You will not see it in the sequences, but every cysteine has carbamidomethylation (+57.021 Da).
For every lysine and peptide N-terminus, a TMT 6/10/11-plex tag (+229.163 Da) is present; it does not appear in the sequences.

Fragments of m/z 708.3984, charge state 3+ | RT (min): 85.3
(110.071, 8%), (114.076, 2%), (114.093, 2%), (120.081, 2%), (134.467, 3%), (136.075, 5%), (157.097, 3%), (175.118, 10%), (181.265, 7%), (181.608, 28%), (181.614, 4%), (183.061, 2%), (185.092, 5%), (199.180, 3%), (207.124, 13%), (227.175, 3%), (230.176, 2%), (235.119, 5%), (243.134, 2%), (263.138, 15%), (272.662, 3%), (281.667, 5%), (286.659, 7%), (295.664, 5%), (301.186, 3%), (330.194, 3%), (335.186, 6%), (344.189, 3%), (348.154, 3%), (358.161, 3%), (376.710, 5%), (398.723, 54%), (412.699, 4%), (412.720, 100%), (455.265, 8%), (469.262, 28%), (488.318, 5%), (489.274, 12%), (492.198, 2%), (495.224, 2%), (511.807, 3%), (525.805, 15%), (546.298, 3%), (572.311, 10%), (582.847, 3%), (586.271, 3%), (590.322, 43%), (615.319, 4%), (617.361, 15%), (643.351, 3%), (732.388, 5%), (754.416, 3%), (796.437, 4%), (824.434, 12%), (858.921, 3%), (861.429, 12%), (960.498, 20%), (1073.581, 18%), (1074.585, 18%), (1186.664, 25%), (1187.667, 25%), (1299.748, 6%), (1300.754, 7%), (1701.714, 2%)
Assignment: MQTPHILIVEDELVTR
ID confidence: 99%
Alternative assignments: n/a
Modified residues: only the fixed ones | Calculated mass: 2122.1659 Da | Error: +3.5 ppm | Share of listed intensity explained: 66% | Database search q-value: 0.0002 | Protein match: Aerobic respiration control protein ArcA (arcA, P0A9Q3) | Species: Escherichia coli | Observed mass: 2122.173 Da
Annotation:
  110.07 immonium H
  175.12 y1
  199.18 internal IL-CO
  207.12 internal PH-CO
  227.18 internal IL
  235.12 internal PH
  243.13 internal EL
  358.16 internal DEL
  412.72 b5²⁺
  469.26 b6²⁺
  488.32 y4
  489.27 b2
  525.81 b7²⁺
  572.31 b3-H2O
  590.32 b3
  617.36 y5
  732.39 y6
  796.44 a5
  824.43 b5
  861.43 y7
  960.50 y8
  1073.58 y9
  1074.59 y9 isotope
  1186.66 y10
  1187.67 y10 isotope
  1299.75 y11
  1300.75 y11 isotope

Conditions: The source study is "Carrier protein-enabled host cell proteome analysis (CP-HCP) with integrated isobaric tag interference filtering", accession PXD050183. Sample species: Escherichia coli. Conditions of this sample: strain: DH5-alpha; material: cell lysate digest; medium: LB broth. Digestion: trypsin. Fragmentation: HCD; instrument: Orbitrap Fusion.